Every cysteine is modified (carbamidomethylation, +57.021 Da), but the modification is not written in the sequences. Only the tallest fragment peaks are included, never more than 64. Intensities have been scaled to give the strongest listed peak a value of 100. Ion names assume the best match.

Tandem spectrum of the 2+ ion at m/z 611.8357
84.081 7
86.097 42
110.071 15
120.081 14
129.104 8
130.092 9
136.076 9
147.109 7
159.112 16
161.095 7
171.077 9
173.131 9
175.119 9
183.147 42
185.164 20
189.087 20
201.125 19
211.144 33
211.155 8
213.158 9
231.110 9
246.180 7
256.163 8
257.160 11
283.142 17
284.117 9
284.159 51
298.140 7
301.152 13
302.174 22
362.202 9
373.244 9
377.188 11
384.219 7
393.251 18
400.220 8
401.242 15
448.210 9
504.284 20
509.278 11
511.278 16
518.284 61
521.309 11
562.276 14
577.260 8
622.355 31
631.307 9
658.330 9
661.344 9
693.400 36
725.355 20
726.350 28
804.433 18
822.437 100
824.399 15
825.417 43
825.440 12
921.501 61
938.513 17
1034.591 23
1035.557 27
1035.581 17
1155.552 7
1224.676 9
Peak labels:
84.081 immonium K-NH3
86.097 immonium L/I
120.081 immonium F
129.104 y1-H2O
161.095 a2
171.077 b2-H2O
185.164 LV-CO internal
189.087 b2
201.125 SL internal
213.158 LV internal
246.180 y2
283.142 ATQ-H2O internal
284.159 b3-H2O
301.152 ATQ internal
302.174 b3
373.244 a4
393.251 y3
401.242 b4
504.284 y4-NH3
509.278 y9-NH3^2+
521.309 y4
622.355 y5
693.400 y6
804.433 y7-H2O
822.437 y7
921.501 y8
1034.591 y9
Peptide: TSLVEATQFVK (99%)
Modifications: none
Formula: C55H91N13O18
Error: -3.0 ppm
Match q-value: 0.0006
Protein: Muc22p (MUC22, A0A922IQH8)
Species: Schistosoma haematobium
Order taken from the database: T1-S2, V10-K11

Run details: Sample organism: Schistosoma haematobium. Recorded for this sample: run type: fraction series; strain: Egyptian strain; extract: OFFGEL fraction, trypsin digest; fraction: 10. Digestion: trypsin. These spectra were measured on TripleTOF 5600.